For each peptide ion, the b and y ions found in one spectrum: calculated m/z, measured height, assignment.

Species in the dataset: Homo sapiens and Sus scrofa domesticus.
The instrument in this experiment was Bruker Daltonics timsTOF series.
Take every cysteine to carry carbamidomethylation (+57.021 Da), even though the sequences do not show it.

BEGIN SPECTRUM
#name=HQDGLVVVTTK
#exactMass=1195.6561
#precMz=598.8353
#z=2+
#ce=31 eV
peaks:
349.2082 | 779 "y3"
438.1732 | 921 "b4"
547.3450 | 999 "y5"
551.2573 | 636 "b5"
650.3256 | 753 "b6"
749.3940 | 480 "b7"
816.5189 | 739 "y8"
848.4625 | 311 "b8"
931.5459 | 739 "y9"
949.5101 | 584 "b9"
1059.6045 | 311 "y10"
END SPECTRUM

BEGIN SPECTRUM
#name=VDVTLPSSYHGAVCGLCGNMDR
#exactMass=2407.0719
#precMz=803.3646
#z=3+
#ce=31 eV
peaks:
314.1711 | 711 "b3"
415.2187 | 147 "b4"
528.3028 | 446 "b5"
591.2466 | 525 "y10 2+"
592.2508 | 480 "y5"
663.8381 | 203 "b13 2+"
752.2814 | 576 "y6"
828.9061 | 480 "b16 2+"
922.3870 | 344 "y8"
940.8954 | 999 "y17 2+"
997.4375 | 531 "y18 2+"
1047.9613 | 339 "y19 2+"
1082.4176 | 119 "y9"
1097.4955 | 147 "y20 2+"
1155.0090 | 423 "y21 2+"
1156.5634 | 339 "b11"
1181.4860 | 186 "y10"
1309.5446 | 277 "y12"
END SPECTRUM

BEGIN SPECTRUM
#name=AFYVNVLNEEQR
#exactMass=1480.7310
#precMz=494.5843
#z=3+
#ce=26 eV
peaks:
303.1775 | 548 "y2"
382.1761 | 717 "b3"
432.2201 | 370 "y3"
481.2445 | 475 "b4"
561.2627 | 733 "y4"
595.2875 | 314 "b5"
632.3200 | 725 "y10 2+"
675.3057 | 999 "y5"
694.3559 | 637 "b6"
788.3897 | 935 "y6"
887.4581 | 451 "y7"
1001.5010 | 274 "y8"
1100.5695 | 177 "y9"
END SPECTRUM

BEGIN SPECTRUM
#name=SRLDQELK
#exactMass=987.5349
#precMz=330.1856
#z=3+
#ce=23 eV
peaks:
244.1404 | 536 "b2"
260.1969 | 431 "y2"
357.2245 | 591 "b3"
389.2395 | 424 "y3"
472.2514 | 999 "b4"
517.2980 | 416 "y4"
600.3100 | 687 "b5"
632.3250 | 216 "y5"
842.4366 | 88 "b7"
END SPECTRUM

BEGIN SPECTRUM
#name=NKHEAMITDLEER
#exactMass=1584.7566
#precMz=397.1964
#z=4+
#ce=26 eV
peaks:
290.6455 | 705 "b5 2+"
304.1616 | 534 "y2"
433.2041 | 999 "y3"
509.2467 | 301 "b4"
520.7451 | 534 "b9 2+"
546.2882 | 315 "y4"
577.2872 | 308 "b10 2+"
580.2838 | 725 "b5"
661.3151 | 493 "y5"
711.3243 | 527 "b6"
END SPECTRUM

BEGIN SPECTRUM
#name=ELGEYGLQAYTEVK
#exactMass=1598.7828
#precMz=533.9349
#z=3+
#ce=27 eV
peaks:
300.1554 | 862 "b3"
476.2609 | 504 "y8 2+"
476.2715 | 999 "y4"
586.3033 | 529 "y10 2+"
592.2613 | 444 "b5"
639.3348 | 521 "y5"
649.2828 | 828 "b6"
710.3719 | 649 "y6"
838.4305 | 794 "y7"
890.4254 | 811 "b8"
961.4625 | 606 "b9"
END SPECTRUM

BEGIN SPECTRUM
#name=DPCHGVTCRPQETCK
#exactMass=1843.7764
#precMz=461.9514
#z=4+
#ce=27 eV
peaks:
373.1176 | 819 "b3"
408.1911 | 202 "y3"
459.7267 | 831 "y7 2+"
539.7421 | 999 "y8 2+"
567.1980 | 696 "b5"
590.2659 | 640 "y9 2+"
590.7529 | 763 "b10 2+"
665.2923 | 954 "y5"
762.3451 | 303 "y6"
918.4462 | 618 "y7"
END SPECTRUM

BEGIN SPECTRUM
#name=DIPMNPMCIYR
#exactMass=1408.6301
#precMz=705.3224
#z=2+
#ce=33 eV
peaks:
611.2970 | 635 "y4"
742.3375 | 835 "y5"
839.3903 | 294 "y6"
953.4332 | 294 "y7"
1181.5264 | 999 "y9"
END SPECTRUM

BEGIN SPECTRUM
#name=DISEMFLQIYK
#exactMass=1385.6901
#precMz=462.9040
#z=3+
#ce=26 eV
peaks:
229.1183 | 955 "b2"
316.1503 | 132 "b3"
423.2602 | 705 "y3"
551.3188 | 999 "y4"
576.2334 | 911 "b5"
664.4028 | 691 "y5"
811.4713 | 397 "y6"
942.5117 | 441 "y7"
END SPECTRUM

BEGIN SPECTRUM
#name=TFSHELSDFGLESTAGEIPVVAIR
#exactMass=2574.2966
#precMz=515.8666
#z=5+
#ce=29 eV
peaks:
359.2401 | 712 "y3"
458.3085 | 999 "y4"
473.2143 | 109 "b4"
557.3770 | 811 "y5"
617.7906 | 910 "b11 2+"
654.4297 | 702 "y6"
682.3119 | 583 "b12 2+"
715.3409 | 317 "b6"
767.5138 | 682 "y7"
802.3730 | 989 "b7"
917.4000 | 89 "b8"
1064.4684 | 415 "b9"
1121.4899 | 198 "b10"
END SPECTRUM

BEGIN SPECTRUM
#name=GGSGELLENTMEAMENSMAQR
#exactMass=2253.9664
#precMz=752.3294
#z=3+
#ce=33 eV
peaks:
259.1037 | 597 "b4"
388.1463 | 616 "b5"
483.7102 | 682 "y8 2+"
505.2551 | 467 "y4"
592.2872 | 420 "y5"
614.3144 | 999 "b7"
706.3301 | 429 "y6"
743.3570 | 896 "b8"
821.3369 | 971 "y14 2+"
835.3727 | 682 "y7"
958.4476 | 859 "b10"
966.4131 | 476 "y8"
1037.4503 | 224 "y9"
1089.4882 | 103 "b11"
1099.4797 | 187 "y20 2+"
1218.5306 | 513 "b12"
1297.5333 | 84 "y11"
1549.6509 | 187 "b15"
1641.6665 | 84 "y14"
END SPECTRUM

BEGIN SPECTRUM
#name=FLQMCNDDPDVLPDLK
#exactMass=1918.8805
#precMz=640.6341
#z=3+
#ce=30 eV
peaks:
389.2183 | 740 "b3"
448.7580 | 764 "y8 2+"
472.2766 | 740 "y4"
520.2588 | 740 "b4"
585.3607 | 999 "y5"
684.4291 | 129 "y6"
794.3324 | 740 "b6"
799.4560 | 141 "y7"
896.5088 | 611 "y8"
END SPECTRUM